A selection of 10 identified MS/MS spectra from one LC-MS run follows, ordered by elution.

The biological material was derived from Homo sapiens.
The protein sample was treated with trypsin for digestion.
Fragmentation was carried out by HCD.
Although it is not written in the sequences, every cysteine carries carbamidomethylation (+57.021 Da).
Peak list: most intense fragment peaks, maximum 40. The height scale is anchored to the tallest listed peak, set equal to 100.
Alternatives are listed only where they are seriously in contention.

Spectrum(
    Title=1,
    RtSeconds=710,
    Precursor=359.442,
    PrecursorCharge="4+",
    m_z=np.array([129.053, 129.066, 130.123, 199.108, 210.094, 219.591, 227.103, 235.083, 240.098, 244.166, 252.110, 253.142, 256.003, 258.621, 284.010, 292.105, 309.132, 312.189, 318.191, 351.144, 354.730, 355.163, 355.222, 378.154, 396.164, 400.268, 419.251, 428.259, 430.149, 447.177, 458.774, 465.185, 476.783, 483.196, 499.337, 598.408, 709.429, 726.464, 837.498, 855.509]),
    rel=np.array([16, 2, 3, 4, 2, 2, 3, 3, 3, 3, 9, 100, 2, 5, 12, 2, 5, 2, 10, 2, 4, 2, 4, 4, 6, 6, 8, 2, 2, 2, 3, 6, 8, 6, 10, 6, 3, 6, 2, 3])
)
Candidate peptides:
1. NHGSSPEQVVRPK 0.99
Annotated peaks:
| m/z | ion |
|---|---|
| 499.34 | y(4) |
| 318.19 | y(8)+++ |
| 252.11 | b(2) |
| 476.78 | y(8)++ |
| 419.25 | y(7)-H2O++ |
| 396.16 | b(4) |
| 483.20 | b(5) |
| 598.41 | y(5) |
| 465.19 | b(5)-H2O |
| 400.27 | y(3) |
| 726.46 | y(6) |
| 309.13 | b(3) |
| 378.15 | b(4)-H2O |
| 355.22 | y(6)-NH3++ |
| 235.08 | b(2)-NH3 |
| 244.17 | y(2) |
| 855.51 | y(7) |
| 355.16 | int(PEQ) |
| 292.11 | b(3)-NH3 |
| 837.50 | y(7)-H2O |
| 428.26 | y(7)++ |

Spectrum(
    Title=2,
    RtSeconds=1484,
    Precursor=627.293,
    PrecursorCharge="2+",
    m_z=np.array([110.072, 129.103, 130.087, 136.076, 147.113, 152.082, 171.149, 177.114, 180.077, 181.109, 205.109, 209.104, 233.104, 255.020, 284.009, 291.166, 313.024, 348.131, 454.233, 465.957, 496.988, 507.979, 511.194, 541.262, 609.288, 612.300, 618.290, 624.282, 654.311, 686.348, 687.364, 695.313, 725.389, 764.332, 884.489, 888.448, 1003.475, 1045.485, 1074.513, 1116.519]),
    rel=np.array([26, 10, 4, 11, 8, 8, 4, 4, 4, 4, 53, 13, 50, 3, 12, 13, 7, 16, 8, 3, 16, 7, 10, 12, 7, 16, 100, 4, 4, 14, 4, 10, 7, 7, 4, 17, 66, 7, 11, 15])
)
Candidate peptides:
1. [Acetyl]-HADYIASYGSK 0.99
Annotated peaks:
| m/z | ion |
|---|---|
| 618.29 | prec-H2O++ |
| 1003.48 | y(9) |
| 233.10 | b(2)-H2O |
| 110.07 | Imm-H |
| 888.45 | y(8) |
| 348.13 | b(3)-H2O |
| 612.30 | y(6) |
| 291.17 | y(3) |
| 541.26 | y(5) |
| 1074.51 | y(10) |
| 136.08 | Imm-Y |
| 129.10 | y(1)-H2O |
| 695.31 | b(6)-H2O |
| 511.19 | b(4)-H2O |
| 147.11 | y(1) |
| 152.08 | a(1) |
| 454.23 | y(4) |
| 725.39 | y(7) |
| 130.09 | y(1)-NH3 |
| 624.28 | b(5)-H2O |
| 180.08 | b(1) |

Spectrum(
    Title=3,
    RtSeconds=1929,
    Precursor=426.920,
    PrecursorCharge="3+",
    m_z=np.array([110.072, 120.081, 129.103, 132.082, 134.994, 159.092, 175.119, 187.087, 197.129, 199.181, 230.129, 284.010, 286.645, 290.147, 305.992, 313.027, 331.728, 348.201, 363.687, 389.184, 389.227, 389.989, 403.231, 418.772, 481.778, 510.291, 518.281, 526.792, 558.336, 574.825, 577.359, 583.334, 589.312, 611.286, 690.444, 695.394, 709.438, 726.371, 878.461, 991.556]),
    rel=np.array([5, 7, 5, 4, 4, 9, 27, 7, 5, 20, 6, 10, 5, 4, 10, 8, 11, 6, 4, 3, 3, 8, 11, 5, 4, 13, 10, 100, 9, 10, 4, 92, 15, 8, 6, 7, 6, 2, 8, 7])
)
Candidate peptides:
1. IIGRLHWIDR 0.99
Annotated peaks:
| m/z | ion |
|---|---|
| 526.79 | y(8)++ |
| 583.33 | y(9)++ |
| 175.12 | y(1) |
| 199.18 | a(2) |
| 589.31 | y(4) |
| 403.23 | y(3) |
| 518.28 | y(8)-NH3++ |
| 574.83 | y(9)-NH3++ |
| 159.09 | Imm-W |
| 690.44 | b(6) |
| 286.65 | y(4)-NH3++ |
| 110.07 | Imm-H |
| 363.69 | y(5)++ |
| 290.15 | y(2) |
| 389.23 | y(9)+++ |
| 726.37 | y(5) |

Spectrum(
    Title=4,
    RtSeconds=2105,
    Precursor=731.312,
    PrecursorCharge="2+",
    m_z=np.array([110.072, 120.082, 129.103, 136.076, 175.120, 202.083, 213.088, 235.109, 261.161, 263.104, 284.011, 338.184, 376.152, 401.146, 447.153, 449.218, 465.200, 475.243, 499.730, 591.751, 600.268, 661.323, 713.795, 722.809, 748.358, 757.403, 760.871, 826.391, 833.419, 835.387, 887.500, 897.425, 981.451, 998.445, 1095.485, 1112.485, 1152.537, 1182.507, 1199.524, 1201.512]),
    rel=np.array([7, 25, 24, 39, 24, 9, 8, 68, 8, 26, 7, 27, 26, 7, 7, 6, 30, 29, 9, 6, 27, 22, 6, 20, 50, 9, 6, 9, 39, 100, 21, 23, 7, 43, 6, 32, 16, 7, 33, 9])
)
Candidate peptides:
1. N[Deamidated]FSNYSSWHYR 0.99
Annotated peaks:
| m/z | ion |
|---|---|
| 835.39 | y(6) |
| 235.11 | a(2) |
| 748.36 | y(5) |
| 998.45 | y(7) |
| 136.08 | Imm-Y |
| 1199.52 | y(9) |
| 1112.49 | y(8) |
| 475.24 | y(3) |
| 338.18 | y(2) |
| 600.27 | y(9)++ |
| 263.10 | b(2) |
| 120.08 | Imm-F |
| 175.12 | y(1) |
| 661.32 | y(4) |
| 499.73 | y(7)++ |
| 202.08 | int(SN) |
| 110.07 | Imm-H |
| 1182.51 | y(9)-NH3 |
| 447.15 | b(4)-NH3 |
| 591.75 | y(9)-NH3++ |

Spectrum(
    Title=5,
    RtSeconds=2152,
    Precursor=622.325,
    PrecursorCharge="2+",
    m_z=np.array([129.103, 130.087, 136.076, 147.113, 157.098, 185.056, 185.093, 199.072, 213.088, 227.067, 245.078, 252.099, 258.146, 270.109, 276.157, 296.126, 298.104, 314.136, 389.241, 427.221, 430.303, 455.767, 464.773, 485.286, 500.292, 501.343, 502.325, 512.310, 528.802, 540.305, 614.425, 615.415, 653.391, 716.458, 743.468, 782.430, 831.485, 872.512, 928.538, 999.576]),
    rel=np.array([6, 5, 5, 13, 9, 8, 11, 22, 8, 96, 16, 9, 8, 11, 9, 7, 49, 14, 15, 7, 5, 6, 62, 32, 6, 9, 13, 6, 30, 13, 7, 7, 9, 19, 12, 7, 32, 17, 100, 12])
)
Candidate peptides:
1. [Acetyl]-SDAPDTLLLEK 0.99
Annotated peaks:
| m/z | ion |
|---|---|
| 928.54 | y(8) |
| 227.07 | b(2)-H2O |
| 464.77 | y(8)++ |
| 298.10 | b(3)-H2O |
| 831.49 | y(7) |
| 716.46 | y(6) |
| 245.08 | b(2) |
| 389.24 | y(3) |
| 314.14 | int(PDT) |
| 540.31 | int(PDTLL) |
| 502.33 | y(4) |
| 147.11 | y(1) |
| 999.58 | y(9) |
| 185.09 | int(PD-CO) |
| 276.16 | y(2) |
| 653.39 | int(PDTLLL) |
| 258.15 | y(2)-H2O |
| 213.09 | int(PD) |
| 296.13 | int(PDT-H2O) |
| 615.42 | y(5) |
| 427.22 | int(PDTL) |
| 455.77 | y(8)-H2O++ |
| 129.10 | y(1)-H2O |
| 500.29 | y(9)++ |
| 130.09 | y(1)-NH3 |

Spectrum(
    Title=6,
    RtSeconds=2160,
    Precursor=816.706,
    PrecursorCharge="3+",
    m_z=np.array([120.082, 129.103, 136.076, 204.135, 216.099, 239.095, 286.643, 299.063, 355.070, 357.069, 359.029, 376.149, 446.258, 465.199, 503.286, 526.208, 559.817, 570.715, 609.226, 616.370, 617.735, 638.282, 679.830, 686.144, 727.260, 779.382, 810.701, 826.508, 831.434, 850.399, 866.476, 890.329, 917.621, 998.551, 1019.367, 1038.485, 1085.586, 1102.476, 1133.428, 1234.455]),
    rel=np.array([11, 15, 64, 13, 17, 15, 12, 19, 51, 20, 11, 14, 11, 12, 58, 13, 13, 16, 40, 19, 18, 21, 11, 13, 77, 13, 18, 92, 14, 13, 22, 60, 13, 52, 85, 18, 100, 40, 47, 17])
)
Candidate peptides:
1. HGSGADSDYENTQSGDPLLGLEGK as its M+1 isotope 0.90
Annotated peaks:
| m/z | ion |
|---|---|
| 1085.59 | y(11) |
| 826.51 | y(8) |
| 1019.37 | b(10) |
| 727.26 | b(8) |
| 136.08 | Imm-Y |
| 890.33 | b(9) |
| 503.29 | y(5) |
| 998.55 | y(10) |
| 1133.43 | b(11) |
| 609.23 | b(12)-NH3++ |
| 616.37 | y(6) |
| 810.70 | prec-NH3+++ |
| 617.74 | b(12)++ |
| 216.10 | int(NT) |
| 1234.46 | b(12) |
| 129.10 | y(1)-H2O |
| 204.14 | y(2) |
| 779.38 | y(15)++ |
| 446.26 | y(4) |

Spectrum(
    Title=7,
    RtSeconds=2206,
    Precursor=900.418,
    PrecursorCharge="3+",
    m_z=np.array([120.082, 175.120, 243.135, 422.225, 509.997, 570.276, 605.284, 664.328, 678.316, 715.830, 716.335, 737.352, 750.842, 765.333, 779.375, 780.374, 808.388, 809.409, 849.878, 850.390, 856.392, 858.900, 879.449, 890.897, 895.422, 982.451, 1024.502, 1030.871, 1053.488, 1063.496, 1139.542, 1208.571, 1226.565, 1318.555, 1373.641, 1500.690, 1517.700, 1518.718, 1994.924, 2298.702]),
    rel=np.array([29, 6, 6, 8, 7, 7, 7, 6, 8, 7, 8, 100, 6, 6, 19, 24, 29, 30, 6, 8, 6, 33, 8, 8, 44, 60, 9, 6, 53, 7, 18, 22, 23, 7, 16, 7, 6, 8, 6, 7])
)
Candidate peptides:
1. FPPPQELSQDSFGSQASSAPSMTSSK as its M+1 isotope 0.90
Annotated peaks:
| m/z | ion |
|---|---|
| 737.35 | y(7) |
| 982.45 | y(10) |
| 1053.49 | y(11) |
| 895.42 | y(9) |
| 809.41 | b(7) |
| 120.08 | Imm-F |
| 808.39 | y(8) |
| 1226.57 | b(11) |
| 1208.57 | b(11)-H2O |
| 1139.54 | b(10) |
| 1373.64 | b(12) |
| 1024.50 | b(9) |
| 678.32 | b(6)-H2O |
| 422.23 | y(4) |
| 1517.70 | b(14) |
| 243.14 | int(EL) |

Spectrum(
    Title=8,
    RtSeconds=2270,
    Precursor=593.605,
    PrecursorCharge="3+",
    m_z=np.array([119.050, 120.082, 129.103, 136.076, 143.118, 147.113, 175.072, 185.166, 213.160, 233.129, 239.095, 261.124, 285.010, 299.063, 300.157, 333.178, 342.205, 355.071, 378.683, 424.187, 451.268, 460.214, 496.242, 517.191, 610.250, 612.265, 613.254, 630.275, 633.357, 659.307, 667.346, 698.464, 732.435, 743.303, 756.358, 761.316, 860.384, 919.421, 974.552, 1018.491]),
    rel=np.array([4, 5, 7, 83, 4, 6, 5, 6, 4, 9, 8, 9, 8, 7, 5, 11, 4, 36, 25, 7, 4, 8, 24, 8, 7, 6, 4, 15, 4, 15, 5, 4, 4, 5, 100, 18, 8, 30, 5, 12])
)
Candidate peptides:
1. DSQGELMVYPYYGEK 0.99
Annotated peaks:
| m/z | ion |
|---|---|
| 756.36 | y(6) |
| 136.08 | Imm-Y |
| 919.42 | y(7) |
| 378.68 | y(6)++ |
| 496.24 | y(4) |
| 761.32 | b(7) |
| 659.31 | y(5) |
| 630.28 | b(6) |
| 1018.49 | y(8) |
| 333.18 | y(3) |
| 261.12 | int(YP) |
| 233.13 | int(YP-CO) |
| 460.21 | y(7)++ |
| 517.19 | b(5) |
| 860.38 | b(8) |
| 129.10 | y(1)-H2O |
| 610.25 | int(PYYGE) |
| 424.19 | int(YPY) |
| 612.27 | b(6)-H2O |
| 147.11 | y(1) |
| 743.30 | b(7)-H2O |
| 300.16 | int(GEL) |
| 175.07 | a(2) |
| 613.25 | b(6)-NH3 |

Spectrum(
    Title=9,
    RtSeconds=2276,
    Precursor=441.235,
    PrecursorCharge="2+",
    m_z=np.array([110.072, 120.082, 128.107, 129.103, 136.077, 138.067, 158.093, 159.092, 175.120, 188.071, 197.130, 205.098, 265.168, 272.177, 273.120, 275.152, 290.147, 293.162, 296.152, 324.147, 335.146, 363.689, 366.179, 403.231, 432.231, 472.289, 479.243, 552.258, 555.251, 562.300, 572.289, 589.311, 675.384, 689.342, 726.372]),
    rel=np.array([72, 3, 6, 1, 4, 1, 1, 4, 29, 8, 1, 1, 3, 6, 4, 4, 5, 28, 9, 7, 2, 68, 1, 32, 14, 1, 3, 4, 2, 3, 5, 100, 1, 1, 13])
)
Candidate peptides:
1. [Acetyl]-LHWIDR 0.99
Annotated peaks:
| m/z | ion |
|---|---|
| 589.31 | y(4) |
| 110.07 | Imm-H |
| 363.69 | y(5)++ |
| 403.23 | y(3) |
| 175.12 | y(1) |
| 293.16 | b(2) |
| 432.23 | prec-H2O++ |
| 726.37 | y(5) |
| 296.15 | int(HW-CO) |
| 324.15 | int(HW) |
| 128.11 | a(1) |
| 290.15 | y(2) |
| 572.29 | y(4)-NH3 |
| 552.26 | int(HWID) |
| 273.12 | y(2)-NH3 |
| 159.09 | Imm-W |
| 275.15 | b(2)-H2O |
| 479.24 | b(3) |
| 265.17 | a(2) |
| 158.09 | y(1)-NH3 |
| 689.34 | b(5)-H2O |

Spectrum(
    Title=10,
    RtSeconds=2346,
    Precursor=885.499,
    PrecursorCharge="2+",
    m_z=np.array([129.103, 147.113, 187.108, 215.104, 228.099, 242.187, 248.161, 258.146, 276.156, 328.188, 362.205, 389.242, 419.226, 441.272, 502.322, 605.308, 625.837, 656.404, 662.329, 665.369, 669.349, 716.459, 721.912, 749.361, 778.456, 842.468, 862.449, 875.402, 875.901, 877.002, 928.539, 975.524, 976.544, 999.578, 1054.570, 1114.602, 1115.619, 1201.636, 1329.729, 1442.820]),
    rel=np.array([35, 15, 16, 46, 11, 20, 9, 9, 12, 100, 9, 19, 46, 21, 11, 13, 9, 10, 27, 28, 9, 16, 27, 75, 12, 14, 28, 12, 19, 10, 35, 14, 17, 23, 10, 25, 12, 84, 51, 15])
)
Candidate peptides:
1. DVIIKSDAPDTLLLEK 0.99
Annotated peaks:
| m/z | ion |
|---|---|
| 328.19 | b(3) |
| 1201.64 | y(11) |
| 1329.73 | y(12) |
| 215.10 | b(2) |
| 928.54 | y(8) |
| 129.10 | y(1)-H2O |
| 665.37 | y(12)++ |
| 721.91 | y(13)++ |
| 1114.60 | y(10) |
| 999.58 | y(9) |
| 441.27 | b(4) |
| 242.19 | int(IK) |
| 389.24 | y(3) |
| 187.11 | a(2) |
| 716.46 | y(6) |
| 147.11 | y(1) |
| 1442.82 | y(13) |
| 842.47 | b(8) |
| 276.16 | y(2) |
| 778.46 | y(14)++ |
| 502.32 | y(4) |
| 656.40 | b(6) |
| 625.84 | b(12)-H2O++ |
| 258.15 | y(2)-H2O |